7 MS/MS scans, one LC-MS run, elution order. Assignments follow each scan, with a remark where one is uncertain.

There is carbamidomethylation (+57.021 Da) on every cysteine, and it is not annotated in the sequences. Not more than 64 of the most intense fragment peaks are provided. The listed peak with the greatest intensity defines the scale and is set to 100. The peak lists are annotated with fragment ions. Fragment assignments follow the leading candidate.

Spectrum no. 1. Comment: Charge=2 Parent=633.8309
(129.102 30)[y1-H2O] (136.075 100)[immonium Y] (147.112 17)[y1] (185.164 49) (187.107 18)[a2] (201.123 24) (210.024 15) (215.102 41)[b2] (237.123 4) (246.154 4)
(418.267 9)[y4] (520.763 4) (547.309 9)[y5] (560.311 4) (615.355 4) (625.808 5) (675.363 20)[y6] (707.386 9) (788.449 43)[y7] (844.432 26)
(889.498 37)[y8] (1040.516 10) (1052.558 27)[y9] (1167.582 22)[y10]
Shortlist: {"VDYTLQEGTLK": "75%", "VDYTIQEGTLK": "25%"}
The I/L forms fit the peaks equally well.
Measured neutral mass: 1265.647 Da

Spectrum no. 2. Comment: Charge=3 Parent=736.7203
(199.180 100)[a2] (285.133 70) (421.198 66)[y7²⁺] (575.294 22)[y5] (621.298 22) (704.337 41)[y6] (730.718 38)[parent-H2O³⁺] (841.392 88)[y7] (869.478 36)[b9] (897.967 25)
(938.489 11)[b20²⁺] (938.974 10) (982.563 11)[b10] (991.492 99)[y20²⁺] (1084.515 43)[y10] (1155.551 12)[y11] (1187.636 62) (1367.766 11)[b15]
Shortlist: {"LIGGLRDGSIAAGSVHEGQGWK": "90%"}
Calculated mass: 2207.1447 Da
Precursor error: -2.6 ppm
Explained intensity: 75%
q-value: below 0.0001
Protein match: Periplasmic chaperone PpiD (PP_2304, Q88KI6)
Measured neutral mass: 2207.139 Da

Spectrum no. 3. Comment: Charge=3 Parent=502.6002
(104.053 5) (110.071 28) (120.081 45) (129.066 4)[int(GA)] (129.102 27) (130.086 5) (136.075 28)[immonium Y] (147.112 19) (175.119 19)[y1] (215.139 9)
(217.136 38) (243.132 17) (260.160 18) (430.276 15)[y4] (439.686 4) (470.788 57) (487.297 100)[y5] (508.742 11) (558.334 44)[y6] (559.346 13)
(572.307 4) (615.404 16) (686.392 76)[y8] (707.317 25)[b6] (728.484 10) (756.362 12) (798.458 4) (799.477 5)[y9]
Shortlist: {"LAYCQALGAAGGVVR": "90%"}
Calculated mass: 1504.7820 Da
Precursor error: -2.2 ppm
Explained intensity: 48%
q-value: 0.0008
Protein match: Alcohol dehydrogenase, zinc-containing (PP_1720, Q88M54)
Measured neutral mass: 1504.779 Da

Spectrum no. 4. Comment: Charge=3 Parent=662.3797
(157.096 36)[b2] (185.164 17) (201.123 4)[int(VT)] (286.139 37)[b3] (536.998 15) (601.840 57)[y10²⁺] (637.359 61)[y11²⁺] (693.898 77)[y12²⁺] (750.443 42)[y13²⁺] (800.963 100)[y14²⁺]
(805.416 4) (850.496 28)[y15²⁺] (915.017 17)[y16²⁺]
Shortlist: {"GVEVTLLAPQAELHVRPR": "90%"}
Calculated mass: 1984.1218 Da
Precursor error: -2.3 ppm
Explained intensity: 93%
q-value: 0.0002
Protein match: Pyridine nucleotide-disulphide oxidoreductase family protein (PP_2867, Q88IY2)
Measured neutral mass: 1984.117 Da

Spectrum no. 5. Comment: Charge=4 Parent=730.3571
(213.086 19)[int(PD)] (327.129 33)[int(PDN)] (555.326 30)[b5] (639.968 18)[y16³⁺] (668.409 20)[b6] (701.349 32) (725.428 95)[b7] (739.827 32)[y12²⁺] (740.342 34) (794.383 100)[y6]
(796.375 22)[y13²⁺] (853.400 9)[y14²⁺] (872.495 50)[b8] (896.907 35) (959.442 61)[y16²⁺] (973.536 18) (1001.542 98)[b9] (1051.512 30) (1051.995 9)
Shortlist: {"RVELGIGFEPDNIDGLDFHPLYMDR": "90%"}
Calculated mass: 2917.4069 Da
Precursor error: -2.6 ppm
Explained intensity: 79%
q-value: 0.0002
Protein match: Transcriptional regulator, LysR family (PP_3121, Q88I80)
Measured neutral mass: 2917.399 Da

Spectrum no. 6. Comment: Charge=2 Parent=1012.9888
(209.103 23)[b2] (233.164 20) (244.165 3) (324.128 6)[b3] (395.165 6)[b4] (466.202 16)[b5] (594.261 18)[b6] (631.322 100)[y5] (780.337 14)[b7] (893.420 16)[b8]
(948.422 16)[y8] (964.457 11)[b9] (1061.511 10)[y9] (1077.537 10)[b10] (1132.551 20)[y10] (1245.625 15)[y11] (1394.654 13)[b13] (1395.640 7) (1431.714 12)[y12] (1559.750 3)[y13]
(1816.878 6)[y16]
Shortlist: {"HADAAQWLAIMADPEVMR": "99%"}
Calculated mass: 2023.9608 Da
Precursor error: +1.1 ppm
Explained intensity: 91%
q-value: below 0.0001
Protein match: GCN5-related N-acetyltransferase (PP_0820, Q88PM9)
Measured neutral mass: 2023.963 Da

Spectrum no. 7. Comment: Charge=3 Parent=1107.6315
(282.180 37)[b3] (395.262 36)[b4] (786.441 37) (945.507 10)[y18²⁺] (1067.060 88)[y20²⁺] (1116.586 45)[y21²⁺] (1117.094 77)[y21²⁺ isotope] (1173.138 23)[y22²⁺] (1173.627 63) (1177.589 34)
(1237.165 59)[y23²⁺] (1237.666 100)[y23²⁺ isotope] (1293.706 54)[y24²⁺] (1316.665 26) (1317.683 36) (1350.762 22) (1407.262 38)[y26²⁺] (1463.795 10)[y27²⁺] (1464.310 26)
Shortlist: {"LPALLNLLQLVGWGAFEIIVMRDAASLLGAR": "75%", "LPAILNLLQLVGWGAFEIIVMRDAASLLGAR": "10%"}
The I/L forms fit the peaks equally well.
Measured neutral mass: 3319.873 Da

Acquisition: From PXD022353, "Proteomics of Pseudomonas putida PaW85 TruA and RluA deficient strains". The sample analysed here came from Pseudomonas putida KT2440. The sample: strain: PaW85 (KT2440 isogenic); material: whole cells; genotype: rluA deletion; medium: M9 glucose + casamino acids; time: mid-log phase. Protein digestion was performed with trypsin. Mass spectrometer used: LTQ Orbitrap XL.